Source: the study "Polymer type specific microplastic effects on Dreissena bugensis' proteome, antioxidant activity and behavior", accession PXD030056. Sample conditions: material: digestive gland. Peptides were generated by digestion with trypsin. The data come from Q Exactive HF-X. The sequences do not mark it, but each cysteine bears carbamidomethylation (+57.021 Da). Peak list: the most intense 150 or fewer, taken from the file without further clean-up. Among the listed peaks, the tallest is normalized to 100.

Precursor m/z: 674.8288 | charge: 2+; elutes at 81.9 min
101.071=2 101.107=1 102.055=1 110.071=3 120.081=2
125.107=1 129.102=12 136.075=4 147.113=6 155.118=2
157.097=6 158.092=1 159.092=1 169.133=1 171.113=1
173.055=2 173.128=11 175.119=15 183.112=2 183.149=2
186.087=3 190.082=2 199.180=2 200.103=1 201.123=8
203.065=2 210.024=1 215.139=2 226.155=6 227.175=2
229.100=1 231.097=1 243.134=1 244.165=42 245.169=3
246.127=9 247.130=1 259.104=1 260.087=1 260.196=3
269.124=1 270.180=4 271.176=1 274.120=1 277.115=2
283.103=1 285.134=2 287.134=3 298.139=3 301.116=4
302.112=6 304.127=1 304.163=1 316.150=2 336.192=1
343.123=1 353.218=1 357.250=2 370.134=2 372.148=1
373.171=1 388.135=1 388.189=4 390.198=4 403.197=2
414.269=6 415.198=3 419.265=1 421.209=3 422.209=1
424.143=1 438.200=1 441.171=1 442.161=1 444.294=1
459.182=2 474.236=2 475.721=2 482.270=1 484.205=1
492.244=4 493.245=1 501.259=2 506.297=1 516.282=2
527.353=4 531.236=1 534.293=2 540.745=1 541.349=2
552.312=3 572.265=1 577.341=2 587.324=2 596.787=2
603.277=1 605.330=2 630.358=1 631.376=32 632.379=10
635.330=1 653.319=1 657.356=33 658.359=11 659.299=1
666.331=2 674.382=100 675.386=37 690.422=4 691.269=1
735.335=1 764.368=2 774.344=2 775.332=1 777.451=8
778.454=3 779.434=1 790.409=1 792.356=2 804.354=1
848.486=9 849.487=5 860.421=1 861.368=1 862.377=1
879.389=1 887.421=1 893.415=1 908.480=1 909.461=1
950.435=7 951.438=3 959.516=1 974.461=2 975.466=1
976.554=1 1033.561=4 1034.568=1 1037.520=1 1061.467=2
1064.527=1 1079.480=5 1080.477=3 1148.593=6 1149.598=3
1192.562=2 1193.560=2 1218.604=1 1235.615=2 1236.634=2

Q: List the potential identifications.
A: [+43.0058]-LLEGEENSMKR
Certainty: highly likely, 85%
Other candidates: another sequence or form, less likely, 15%

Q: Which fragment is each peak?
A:
mz,ion
101.11,imm. K
102.06,imm. E
129.10,a1
157.10,b1
158.09,y1-NH3
175.12,y1
270.18,b2
438.20,y7-H2O++
475.72,y8++
531.24,y9-H2O++
596.79,y10++
635.33,y5
764.37,y6
893.42,y7
950.44,y8
951.44,y8 iso1
1061.47,y9-H2O
1079.48,y9
1080.48,y9 iso1
1192.56,y10
1193.56,y10 iso1

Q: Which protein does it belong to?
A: Uncharacterized protein (DPMN_148574, A0A9D4FC52, Dreissena polymorpha), residues 144 to 154.

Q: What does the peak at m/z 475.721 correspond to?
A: Peak at m/z 475.721, assigned y8++: the last 8 residues (GEENSMKR), charge 2+.